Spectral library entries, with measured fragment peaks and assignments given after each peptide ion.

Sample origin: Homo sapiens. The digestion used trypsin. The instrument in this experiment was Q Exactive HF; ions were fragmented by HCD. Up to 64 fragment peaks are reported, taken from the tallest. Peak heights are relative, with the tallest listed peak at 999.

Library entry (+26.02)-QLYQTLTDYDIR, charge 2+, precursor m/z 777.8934
120.081 750
127.087 393 a1
129.102 376
130.086 195
136.076 999 immonium Y
143.118 104
147.113 254
155.081 126 b1
156.077 121
157.134 106
170.093 148
171.113 111
175.087 205
175.119 436 y1
185.092 87
185.165 108
187.144 115 TL-28 internal
197.129 150 TL-18 internal
201.123 163 DI-28 internal
209.165 105
212.103 130
213.088 161
215.139 198 TL internal
221.128 229
223.145 298
229.119 134 DI internal
238.155 175
240.171 793 a2
243.135 95
249.099 159
266.150 315
268.166 657 b2
288.203 740 y2
292.129 114 YQ internal
362.182 157
403.231 113 y3
431.230 107 b3
436.218 174
445.220 342
453.234 358
454.231 97
462.199 90
463.231 247
558.303 174
566.298 166 y4
576.314 133
589.975 178
647.355 153
681.324 104 y5
684.848 102
685.349 114
782.367 321 y6
795.374 95
873.409 203
895.451 249 y7
923.445 112
972.475 127 b8-17
996.503 498 y8
1103.604 218
1107.536 188 y9-17
1124.558 348 y9
1174.643 145
1180.187 89
1287.599 440
Certainty: strong, 90%